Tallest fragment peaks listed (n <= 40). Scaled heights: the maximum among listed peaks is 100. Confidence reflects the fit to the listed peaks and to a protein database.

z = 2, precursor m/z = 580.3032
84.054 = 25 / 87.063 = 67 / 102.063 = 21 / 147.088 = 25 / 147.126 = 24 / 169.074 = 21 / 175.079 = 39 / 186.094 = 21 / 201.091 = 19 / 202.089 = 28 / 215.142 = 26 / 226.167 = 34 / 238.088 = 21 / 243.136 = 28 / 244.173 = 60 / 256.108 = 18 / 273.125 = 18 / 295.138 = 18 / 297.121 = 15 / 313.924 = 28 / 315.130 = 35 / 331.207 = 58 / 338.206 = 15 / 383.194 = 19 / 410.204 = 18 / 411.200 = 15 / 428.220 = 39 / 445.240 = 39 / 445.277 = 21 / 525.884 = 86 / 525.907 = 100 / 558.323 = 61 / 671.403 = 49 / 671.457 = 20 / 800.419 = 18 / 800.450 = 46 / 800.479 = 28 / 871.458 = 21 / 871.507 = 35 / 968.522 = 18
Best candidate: SSNAEILNSPK
Estimated probability: 0.90
Close rivals: none
Modifications: none; Chemical formula: C48H82N14O19; Calculated mass: 1158.5881 Da; Error: +3.3 ppm; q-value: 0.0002; Protein match: Ribonuclease J (rnj, A0A7K1P1Y9); Protein positions: 652-662; Taxon: Helicobacter pylori
Assigned peaks:
445.24  y4
558.32  y5
671.40  y6
800.45  y7
428.22  y4-NH3
968.52  y9-NH3

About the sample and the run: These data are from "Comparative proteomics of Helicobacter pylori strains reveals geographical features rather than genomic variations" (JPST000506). Cleavage enzyme: trypsin.